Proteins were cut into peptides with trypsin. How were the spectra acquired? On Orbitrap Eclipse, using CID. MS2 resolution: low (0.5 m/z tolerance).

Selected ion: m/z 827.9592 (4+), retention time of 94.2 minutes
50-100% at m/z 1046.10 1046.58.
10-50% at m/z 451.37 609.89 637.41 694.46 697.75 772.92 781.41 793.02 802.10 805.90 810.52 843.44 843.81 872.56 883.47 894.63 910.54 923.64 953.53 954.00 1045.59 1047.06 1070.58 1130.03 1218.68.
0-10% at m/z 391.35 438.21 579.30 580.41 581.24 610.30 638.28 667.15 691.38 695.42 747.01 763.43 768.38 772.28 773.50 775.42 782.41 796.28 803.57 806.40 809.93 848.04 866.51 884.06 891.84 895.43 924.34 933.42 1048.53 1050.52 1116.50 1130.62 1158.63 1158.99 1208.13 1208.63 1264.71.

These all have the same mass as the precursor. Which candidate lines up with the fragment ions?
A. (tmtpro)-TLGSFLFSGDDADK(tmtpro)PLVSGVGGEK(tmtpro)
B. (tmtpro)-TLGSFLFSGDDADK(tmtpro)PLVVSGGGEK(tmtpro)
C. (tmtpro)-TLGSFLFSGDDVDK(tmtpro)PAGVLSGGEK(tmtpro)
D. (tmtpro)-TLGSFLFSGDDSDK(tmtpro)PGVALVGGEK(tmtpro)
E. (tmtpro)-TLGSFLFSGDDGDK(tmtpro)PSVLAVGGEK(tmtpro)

It's C: (tmtpro)-TLGSFLFSGDDVDK(tmtpro)PAGVLSGGEK(tmtpro). In terms of matched b and y ions, the counts are 12 for A, 11 for B, 23 for C, 12 for D and 12 for E.

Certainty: 0.99
Marked peaks:
451.37 y1+
580.41 y2+
637.41 y3+
694.46 y4+
781.41 y5+
391.35 y5++
894.63 y6+
1050.52 y8+
1218.68 y10+
609.89 y10++
883.47 y12++
810.52 b5+
923.64 b6+
1070.58 b7+
1046.10 b14++
1130.03 b16++
1158.63 b17++
1208.13 b18++
1264.71 b19++
581.24 y2+ 13C
638.28 y3+ 13C
695.42 y4+ 13C
782.41 y5+ 13C
895.43 y6+ 13C